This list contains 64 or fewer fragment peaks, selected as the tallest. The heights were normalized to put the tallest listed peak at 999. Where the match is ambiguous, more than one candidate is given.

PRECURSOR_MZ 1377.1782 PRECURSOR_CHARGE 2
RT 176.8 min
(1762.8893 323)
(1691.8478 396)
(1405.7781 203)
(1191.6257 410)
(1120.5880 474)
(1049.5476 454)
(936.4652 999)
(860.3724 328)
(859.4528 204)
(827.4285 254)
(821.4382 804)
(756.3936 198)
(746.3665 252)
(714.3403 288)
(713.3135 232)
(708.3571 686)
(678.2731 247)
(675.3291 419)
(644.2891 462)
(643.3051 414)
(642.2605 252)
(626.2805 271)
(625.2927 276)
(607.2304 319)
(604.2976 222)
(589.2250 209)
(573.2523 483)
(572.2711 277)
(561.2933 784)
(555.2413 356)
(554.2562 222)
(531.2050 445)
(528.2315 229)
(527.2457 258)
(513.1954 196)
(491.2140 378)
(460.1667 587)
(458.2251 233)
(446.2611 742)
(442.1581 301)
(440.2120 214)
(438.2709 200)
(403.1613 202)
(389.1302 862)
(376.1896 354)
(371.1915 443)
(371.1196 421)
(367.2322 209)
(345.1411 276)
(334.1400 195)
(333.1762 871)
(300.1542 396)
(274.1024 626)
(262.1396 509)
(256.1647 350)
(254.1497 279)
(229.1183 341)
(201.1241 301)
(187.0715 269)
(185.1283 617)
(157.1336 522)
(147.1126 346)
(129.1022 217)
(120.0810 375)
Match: AIADSDAFSIAGGGDTLAAIDLFDIADK
Match confidence: secure
Could also be: none close
Elemental formula: C121H189N29O44
Monoisotopic mass: 2752.3443 Da
Intensity explained: 67%
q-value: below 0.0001
Organism: Proteus mirabilis
Residues the ladder does not order: A1-I2, F8-I10, G12-L17
Annotated peaks: 147.1126: y1 | 262.1396: y2 | 333.1762: y3 | 446.2611: y4 | 561.2933: y5 | 708.3571: y6 | 821.4382: y7 | 936.4652: y8 | 1049.5476: y9 | 1120.5880: y10 | 1191.6257: y11 | 1691.8478: y17 | 1762.8893: y18 | 185.1283: b2 | 256.1647: b3 | 371.1915: b4 | 458.2251: b5 | 573.2523: b6 | 644.2891: b7 | 129.1022: y1-18 | 440.2120: b5-18 | 555.2413: b6-18 | 626.2805: b7-18 | 860.3724: b9-18 | 157.1336: a2 | 187.0715: int. AD | 201.1241: int. SI | 229.1183: int. ID | 274.1024: int. ADS | 300.1542: int. IAD | 334.1400: int. DAF | 376.1896: int. DLF | 389.1302: int. ADSD | 491.2140: int. DLFD | 120.0810: imm(F)

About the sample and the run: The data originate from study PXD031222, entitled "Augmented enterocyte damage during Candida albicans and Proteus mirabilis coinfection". Species in the dataset: Candida albicans and Proteus mirabilis HI4320. The sample: strain: HI4320; medium: KBM cell culture medium; treatment: none (unconditioned medium); time: 5 h. The peptides result from digestion with trypsin. Acquired on Q Exactive HF.